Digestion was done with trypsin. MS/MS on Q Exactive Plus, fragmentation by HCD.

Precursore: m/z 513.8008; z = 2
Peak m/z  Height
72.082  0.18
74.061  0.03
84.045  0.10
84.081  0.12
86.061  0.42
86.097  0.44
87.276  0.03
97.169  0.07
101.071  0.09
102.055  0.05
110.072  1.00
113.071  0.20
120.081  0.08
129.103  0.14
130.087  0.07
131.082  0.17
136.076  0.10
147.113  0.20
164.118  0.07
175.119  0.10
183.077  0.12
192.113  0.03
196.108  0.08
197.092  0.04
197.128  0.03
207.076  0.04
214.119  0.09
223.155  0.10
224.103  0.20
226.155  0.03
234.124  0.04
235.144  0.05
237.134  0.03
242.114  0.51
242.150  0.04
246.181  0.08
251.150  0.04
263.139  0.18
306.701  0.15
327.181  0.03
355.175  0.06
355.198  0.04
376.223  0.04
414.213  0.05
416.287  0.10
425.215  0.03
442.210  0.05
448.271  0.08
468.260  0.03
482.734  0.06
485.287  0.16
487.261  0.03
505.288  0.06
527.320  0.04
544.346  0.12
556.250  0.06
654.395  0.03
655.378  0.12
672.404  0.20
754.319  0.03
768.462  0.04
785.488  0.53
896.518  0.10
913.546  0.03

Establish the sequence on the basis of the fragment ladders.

The precursor ion (m/z 513.8008, charge 2+) has a neutral mass of 1025.587 Da.

From a start of water plus a proton (19.018), the y ions read from the C-terminal end:
y1 147.113: +128.095 = K
y2 246.181: +99.068 = V
y4 416.287: +170.106 = a gap, perhaps A + V, or G + L/I
y5 544.346: +128.059 = Q
y6 672.404: +128.058 = Q
y7 785.488: +113.084 = L/I
y8 913.546: +128.058 = Q
From the end of the y ladder to the whole peptide (MH+): 113.05 = A with the terminal +42.01

b series, N-terminal end first, starting from the mass of a proton (1.007):
b ion 242.114: +241.107 = residues not identified by this step
b ion 355.198: +113.084 = L/I

These steps get as far as (+42.01)-AQLQQ[170.106 Da]VK, leaving the gaps open. Each L may be isoleucine.

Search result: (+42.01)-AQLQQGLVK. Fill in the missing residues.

- GL: calculated 170.106, observed 170.106
Total: 1025.587 Da calculated, 1025.587 Da from the precursor.

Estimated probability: 85%
Interpreted peaks: 147.113 y1; 246.181 y2; 416.287 y4; 544.346 y5; 672.404 y6; 785.488 y7; 913.546 y8; 242.114 b2; 355.198 b3; 129.103 y1-H2O; 130.087 y1-NH3; 527.320 y5-NH3; 655.378 y6-NH3; 768.462 y7-NH3; 896.518 y8-NH3; 224.103 b2-H2O; 86.061 a1; 214.119 a2; 505.288 p-NH3++; 242.150 int QL; 72.082 imm(V); 84.045 imm(Q-NH3); 84.081 imm(K-NH3); 86.097 imm(L/I); 101.071 imm(Q)